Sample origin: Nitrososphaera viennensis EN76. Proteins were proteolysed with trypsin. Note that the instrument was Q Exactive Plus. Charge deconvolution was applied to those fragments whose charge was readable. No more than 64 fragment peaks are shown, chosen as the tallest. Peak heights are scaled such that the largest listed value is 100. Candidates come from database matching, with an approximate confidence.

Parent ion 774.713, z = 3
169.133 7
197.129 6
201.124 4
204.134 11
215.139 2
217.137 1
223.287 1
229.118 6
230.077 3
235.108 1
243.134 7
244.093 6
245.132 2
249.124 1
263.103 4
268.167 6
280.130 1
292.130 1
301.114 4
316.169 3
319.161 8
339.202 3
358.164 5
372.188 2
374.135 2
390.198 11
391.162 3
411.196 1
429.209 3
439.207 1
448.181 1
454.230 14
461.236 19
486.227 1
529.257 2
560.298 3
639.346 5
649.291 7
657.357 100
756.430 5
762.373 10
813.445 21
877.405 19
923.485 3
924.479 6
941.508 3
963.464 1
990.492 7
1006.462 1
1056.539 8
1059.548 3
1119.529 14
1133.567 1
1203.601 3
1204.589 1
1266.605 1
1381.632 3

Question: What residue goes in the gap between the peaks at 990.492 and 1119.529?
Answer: The gap equals 129.037 and corresponds to glutamate (E), which has a residue mass of 129.043.

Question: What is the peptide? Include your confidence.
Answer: {"NDKAGYIDLEFDQGVPVAADGK": "confident, 99%"}

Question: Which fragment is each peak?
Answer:
internal VP-CO 169.133
internal VP 197.129
internal ID-CO 201.124
y2 204.134
internal LE-CO 215.139
internal ID 229.118
b2 230.077
b5-NH3^2 235.108
internal LE 243.134
internal DQ 244.093
internal FD 263.103
internal PVA 268.167
internal AGY 292.130
internal DQG 301.114
y3 319.161
internal PVAA 339.202
y4-H2O 372.188
y4 390.198
internal FDQ 391.162
b4-H2O 411.196
b4 429.209
b8^2 439.207
internal FDQG 448.181
internal PVAAD 454.230
y5 461.236
b5 486.227
y6 560.298
y7-H2O 639.346
b6 649.291
y7 657.357
y8 756.430
b7 762.373
y9 813.445
b8 877.405
y10-H2O 923.485
y10-NH3 924.479
y10 941.508
b9 990.492
y11 1056.539
b10 1119.529
y12 1203.601
b11 1266.605
b12 1381.632

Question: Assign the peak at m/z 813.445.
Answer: m/z 813.445 is labelled y9, which refers to the last 9 residues (GVPVAADGK), charge 1+.

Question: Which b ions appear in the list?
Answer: b2, b4, b5, b6, b7, b8, b9, b10, b11 and b12.